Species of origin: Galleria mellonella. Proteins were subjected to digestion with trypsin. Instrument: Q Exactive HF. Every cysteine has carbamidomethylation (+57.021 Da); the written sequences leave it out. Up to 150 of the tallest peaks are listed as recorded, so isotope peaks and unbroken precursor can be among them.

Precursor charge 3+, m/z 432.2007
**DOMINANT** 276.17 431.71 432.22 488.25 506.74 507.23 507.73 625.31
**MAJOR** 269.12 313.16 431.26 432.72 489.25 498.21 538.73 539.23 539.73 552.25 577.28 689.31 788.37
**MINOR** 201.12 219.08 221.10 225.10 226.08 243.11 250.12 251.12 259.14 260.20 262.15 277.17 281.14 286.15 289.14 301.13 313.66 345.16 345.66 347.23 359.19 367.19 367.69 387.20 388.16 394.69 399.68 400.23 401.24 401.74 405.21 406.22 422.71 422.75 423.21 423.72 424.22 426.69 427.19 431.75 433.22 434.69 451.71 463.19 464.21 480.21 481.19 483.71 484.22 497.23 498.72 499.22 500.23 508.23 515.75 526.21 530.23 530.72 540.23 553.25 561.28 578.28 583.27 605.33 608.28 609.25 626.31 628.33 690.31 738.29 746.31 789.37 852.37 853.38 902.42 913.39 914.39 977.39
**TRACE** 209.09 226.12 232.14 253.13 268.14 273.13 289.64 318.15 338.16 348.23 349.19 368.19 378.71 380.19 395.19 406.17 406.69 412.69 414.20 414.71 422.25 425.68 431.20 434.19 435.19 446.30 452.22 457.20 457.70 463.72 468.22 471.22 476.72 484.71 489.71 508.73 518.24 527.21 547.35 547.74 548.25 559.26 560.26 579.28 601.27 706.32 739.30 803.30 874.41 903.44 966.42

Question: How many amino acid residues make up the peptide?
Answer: Residues: 10.

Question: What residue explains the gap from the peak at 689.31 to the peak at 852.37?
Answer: For a gap of 163.06, the match is tyrosine (Y), with residue mass 163.06.

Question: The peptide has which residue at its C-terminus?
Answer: Arginine, written R.

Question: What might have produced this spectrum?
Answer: SIQNYHM(ox)ETR - 0.99

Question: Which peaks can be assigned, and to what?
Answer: [(488.25, "y4-64"), (276.17, "y2"), (625.31, "y5-64"), (539.23, "y8-17^2"), (313.16, "y5-64^2"), (538.73, "y8-18^2"), (788.37, "y6-64"), (539.73, "y8-17^2 M+1"), (552.25, "y4"), (689.31, "y5"), (489.25, "y4-64 M+1"), (345.16, "y5^2"), (405.21, "y3"), (626.31, "y5-64 M+1"), (201.12, "b2"), (852.37, "y6"), (789.37, "y6-64 M+1"), (394.69, "y6-64^2"), (902.42, "y7-64"), (540.23, "y8-17^2 M+2"), (553.25, "y4 M+1"), (277.17, "y2 M+1"), (690.31, "y5 M+1"), (313.66, "y5-64^2 M+1"), (426.69, "y6^2"), (483.71, "y7^2"), (345.66, "y5^2 M+1"), (451.71, "y7-64^2"), (427.19, "y6^2 M+1"), (259.14, "y2-17"), (387.20, "y3-18"), (484.22, "y7^2 M+1"), (395.19, "y6-64^2 M+1"), (547.74, "y8^2"), (452.22, "y7-64^2 M+1"), (548.25, "y8^2 M+1"), (484.71, "y7^2 M+2"), (406.17, "internal-QNY"), (966.42, "y7")]

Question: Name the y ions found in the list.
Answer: y2, y3, y4, y5, y6, y7 and y8.

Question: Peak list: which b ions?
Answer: b2.

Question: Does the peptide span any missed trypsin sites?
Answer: No, none.